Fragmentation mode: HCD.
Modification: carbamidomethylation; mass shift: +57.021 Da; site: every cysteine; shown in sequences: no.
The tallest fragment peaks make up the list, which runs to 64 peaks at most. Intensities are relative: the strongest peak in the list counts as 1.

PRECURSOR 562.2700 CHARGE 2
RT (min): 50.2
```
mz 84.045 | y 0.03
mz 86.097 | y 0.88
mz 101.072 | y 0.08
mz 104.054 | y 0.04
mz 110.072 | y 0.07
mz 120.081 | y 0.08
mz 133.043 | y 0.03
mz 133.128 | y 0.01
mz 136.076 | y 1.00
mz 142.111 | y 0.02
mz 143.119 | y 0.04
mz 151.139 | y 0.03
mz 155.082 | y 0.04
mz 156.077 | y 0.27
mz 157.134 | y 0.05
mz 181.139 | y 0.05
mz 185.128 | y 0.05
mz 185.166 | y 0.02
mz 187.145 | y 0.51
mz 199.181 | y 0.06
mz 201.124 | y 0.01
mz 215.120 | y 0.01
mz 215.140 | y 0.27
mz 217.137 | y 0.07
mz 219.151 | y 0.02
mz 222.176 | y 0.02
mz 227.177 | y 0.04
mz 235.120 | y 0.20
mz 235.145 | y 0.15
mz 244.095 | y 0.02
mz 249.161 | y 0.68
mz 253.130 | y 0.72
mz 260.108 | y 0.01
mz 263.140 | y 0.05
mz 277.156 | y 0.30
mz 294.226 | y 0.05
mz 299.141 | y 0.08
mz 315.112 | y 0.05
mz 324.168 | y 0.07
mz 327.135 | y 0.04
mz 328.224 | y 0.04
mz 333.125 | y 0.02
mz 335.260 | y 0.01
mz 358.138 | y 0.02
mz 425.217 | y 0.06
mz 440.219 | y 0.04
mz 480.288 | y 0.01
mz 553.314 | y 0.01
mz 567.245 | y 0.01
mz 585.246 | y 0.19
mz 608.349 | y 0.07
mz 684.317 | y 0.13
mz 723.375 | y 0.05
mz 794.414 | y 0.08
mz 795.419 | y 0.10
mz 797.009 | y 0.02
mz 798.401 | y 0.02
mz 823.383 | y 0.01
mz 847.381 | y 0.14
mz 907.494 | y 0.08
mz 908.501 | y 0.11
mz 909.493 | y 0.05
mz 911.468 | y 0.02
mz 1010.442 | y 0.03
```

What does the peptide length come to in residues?
Peptide length = 9 residues.

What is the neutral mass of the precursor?
1122.525 Da, calculated as (m/z − 1.00728) × 2.

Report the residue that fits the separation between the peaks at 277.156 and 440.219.
The residue mass of tyrosine (Y) is 163.063, which matches the gap of 163.063.

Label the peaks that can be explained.
y1 +H at 156.077; y2 +P at 253.130; y3 +A at 324.168; y4 +T at 425.217; y5 +C at 585.246; y6 +V at 684.317; y7 +Y at 847.381; y8 +Y at 1010.442; b2 +LY at 277.156; b3 +Y at 440.219; y2-H2O at 235.120; a2 at 249.161; internal YV-CO at 235.145; internal VC at 260.108; internal YV at 263.140; internal YY-CO at 299.141; internal CTA-H2O at 315.112; internal YY at 327.135; internal CTA at 333.125; imm. L/I at 86.097; imm. H at 110.072; imm. C(cam) at 133.043; imm. Y at 136.076

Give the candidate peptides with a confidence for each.
LYYVCTAPH
ID confidence: firm, 99%

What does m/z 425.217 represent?
At m/z 425.217 the ion is y4, which denotes the last 4 residues (TAPH), charge 1+.

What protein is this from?
DNA-directed RNA polymerase II subunit RPB9 (POLR2I, P36954), residues 110 to 118.